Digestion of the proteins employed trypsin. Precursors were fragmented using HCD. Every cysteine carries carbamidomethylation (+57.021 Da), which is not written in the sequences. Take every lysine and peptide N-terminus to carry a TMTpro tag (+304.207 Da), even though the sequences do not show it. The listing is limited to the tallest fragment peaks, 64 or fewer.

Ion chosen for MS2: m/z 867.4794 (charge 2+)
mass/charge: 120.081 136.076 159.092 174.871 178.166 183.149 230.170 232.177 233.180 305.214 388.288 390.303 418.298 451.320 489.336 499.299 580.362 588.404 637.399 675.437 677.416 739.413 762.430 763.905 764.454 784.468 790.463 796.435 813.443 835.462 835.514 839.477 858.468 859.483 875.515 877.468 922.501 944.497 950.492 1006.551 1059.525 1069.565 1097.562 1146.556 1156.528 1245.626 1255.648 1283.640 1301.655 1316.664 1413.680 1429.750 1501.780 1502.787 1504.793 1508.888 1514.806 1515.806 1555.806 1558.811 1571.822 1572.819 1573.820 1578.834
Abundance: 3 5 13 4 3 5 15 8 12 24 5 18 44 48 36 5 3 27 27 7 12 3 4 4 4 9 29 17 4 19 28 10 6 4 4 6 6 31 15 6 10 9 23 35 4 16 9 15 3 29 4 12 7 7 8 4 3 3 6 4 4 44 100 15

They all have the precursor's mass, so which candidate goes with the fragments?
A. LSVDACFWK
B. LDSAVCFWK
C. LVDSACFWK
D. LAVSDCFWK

Candidate D. Counting the matched b and y ions gives 10 for A, 10 for B, 10 for C and 16 for D.

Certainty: 99%
Peak identities: 120.081 is imm(F) | 159.092 is imm(W) | 305.214 is cleaved tag | 390.303 is a1 | 418.298 is b1 | 451.320 is y1 | 489.336 is b2 | 588.404 is b3 | 637.399 is y2 | 675.437 is b4 | 784.468 is y3 | 790.463 is b5 | 858.468 is prec-H2O++ | 922.501 is a6 | 944.497 is y4 | 950.492 is b6 | 1059.525 is y5 | 1069.565 is a7 | 1097.562 is b7 | 1146.556 is y6 | 1245.626 is y7 | 1255.648 is a8 | 1283.640 is b8 | 1316.664 is y8